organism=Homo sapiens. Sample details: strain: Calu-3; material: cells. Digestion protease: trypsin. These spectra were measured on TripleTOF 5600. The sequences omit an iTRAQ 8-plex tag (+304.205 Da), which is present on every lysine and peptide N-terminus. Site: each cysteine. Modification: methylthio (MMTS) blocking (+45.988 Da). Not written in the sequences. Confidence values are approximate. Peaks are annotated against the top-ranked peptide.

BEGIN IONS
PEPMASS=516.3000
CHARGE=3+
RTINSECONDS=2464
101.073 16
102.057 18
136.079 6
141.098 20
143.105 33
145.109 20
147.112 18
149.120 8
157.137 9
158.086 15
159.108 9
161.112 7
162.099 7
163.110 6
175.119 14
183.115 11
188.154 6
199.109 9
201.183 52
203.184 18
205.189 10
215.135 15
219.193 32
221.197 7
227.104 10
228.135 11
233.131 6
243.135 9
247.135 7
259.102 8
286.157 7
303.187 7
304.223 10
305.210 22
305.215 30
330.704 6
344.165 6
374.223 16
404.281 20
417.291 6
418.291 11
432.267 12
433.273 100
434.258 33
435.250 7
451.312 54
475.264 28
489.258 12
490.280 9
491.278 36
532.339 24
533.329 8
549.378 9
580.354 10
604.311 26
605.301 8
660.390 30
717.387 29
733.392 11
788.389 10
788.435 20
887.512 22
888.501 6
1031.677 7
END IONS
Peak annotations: 433.273 b1; 660.390 b3; 305.215 cleaved tag; 717.387 y6; 475.264 y4; 604.311 y5; 532.339 b2; 887.512 y8; 788.435 y7; 101.073 imm. Q; 175.119 y1; 435.250 y8-H2O++
Best match: QVQVALETAQR [0.99]
Molecular formula: C59[13C]7H115N20[15N]O21; Bonds covered: 8 of 10; Source protein: Plectin (PLEC, Q15149); Measured neutral mass: 1545.878 Da